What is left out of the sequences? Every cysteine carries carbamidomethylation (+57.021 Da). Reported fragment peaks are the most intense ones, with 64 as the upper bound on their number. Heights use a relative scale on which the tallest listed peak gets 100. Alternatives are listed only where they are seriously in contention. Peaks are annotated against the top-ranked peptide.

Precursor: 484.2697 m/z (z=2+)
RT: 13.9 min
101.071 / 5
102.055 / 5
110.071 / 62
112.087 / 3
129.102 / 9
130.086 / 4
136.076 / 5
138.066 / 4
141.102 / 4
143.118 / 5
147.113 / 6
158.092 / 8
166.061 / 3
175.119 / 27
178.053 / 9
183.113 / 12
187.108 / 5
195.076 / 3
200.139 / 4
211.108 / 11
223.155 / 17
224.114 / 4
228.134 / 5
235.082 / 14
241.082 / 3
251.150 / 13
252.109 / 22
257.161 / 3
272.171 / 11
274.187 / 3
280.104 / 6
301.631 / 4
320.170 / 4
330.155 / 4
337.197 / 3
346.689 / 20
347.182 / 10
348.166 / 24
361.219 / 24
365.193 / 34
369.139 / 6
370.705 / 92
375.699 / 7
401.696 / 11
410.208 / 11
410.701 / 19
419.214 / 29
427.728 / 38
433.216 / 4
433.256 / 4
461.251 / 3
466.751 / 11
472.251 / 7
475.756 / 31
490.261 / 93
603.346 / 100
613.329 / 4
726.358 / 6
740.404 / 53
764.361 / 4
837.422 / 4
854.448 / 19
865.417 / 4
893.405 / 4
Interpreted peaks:
102.055,imm. E
110.071,imm. H
112.087,imm. R-NH3
158.092,y(1)-NH3+
175.119,y(1)+
187.108,SV internal
200.139,a(2)+
211.108,b(2)-NH3+
223.155,HI-CO internal
224.114,NH-CO internal
228.134,b(2)+
251.150,HI internal
252.109,NH internal
257.161,y(2)-NH3+
274.187,y(2)+
337.197,a(3)+
347.182,b(3)-H2O+
348.166,b(3)-NH3+
361.219,y(3)+
365.193,b(3)+
370.705,y(6)++
419.214,y(7)-NH3++
427.728,y(7)++
461.251,b(4)-NH3+
472.251,y(4)-H2O+
475.756,p-NH3++
490.261,y(4)+
603.346,y(5)+
740.404,y(6)+
837.422,y(7)-NH3+
854.448,y(7)+
Best hit: INHIESVR (0.99)
Molecular formula: C41H70N14O13
Theoretical neutral mass: 966.5247 Da
Backbone bonds with an ion: 7 of 7
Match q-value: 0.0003

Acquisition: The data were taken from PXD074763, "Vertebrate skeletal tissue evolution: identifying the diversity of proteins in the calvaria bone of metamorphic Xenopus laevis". The sample was sourced from Xenopus laevis. Sample details: material: calvaria bone (frontoparietal); time: stage NF60 (metamorphic tadpole). Protein cleavage by trypsin. Run on Q Exactive HF-X, fragmented with HCD.